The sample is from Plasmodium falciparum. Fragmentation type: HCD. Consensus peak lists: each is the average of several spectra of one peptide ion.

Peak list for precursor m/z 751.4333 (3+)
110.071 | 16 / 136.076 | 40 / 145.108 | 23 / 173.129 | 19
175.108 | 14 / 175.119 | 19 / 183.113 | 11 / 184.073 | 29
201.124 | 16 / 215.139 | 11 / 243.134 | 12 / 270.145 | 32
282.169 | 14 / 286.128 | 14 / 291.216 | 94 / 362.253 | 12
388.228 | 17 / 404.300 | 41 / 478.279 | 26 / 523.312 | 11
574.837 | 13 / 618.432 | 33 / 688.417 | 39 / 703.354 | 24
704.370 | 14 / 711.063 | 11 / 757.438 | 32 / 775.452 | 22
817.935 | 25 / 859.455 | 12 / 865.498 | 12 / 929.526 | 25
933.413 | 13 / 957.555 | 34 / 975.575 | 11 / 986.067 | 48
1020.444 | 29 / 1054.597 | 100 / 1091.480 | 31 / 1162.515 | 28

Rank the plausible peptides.
[+144.1021]-HLQLAIRGDEELDTLIK[+144.1021]
Posterior probability: 99%
Could also be: none in contention

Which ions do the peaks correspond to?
{"y1": 291.216, "y2": 404.300, "y4": 618.432, "y14^2": 865.498, "y15^2": 929.526, "y16^2": 986.067, "b1": 282.169, "b3": 523.312, "b9^2": 574.837, "b13^2": 817.935, "b14-H2O^2": 859.455, "H immonium": 110.071, "tag ion": 145.108}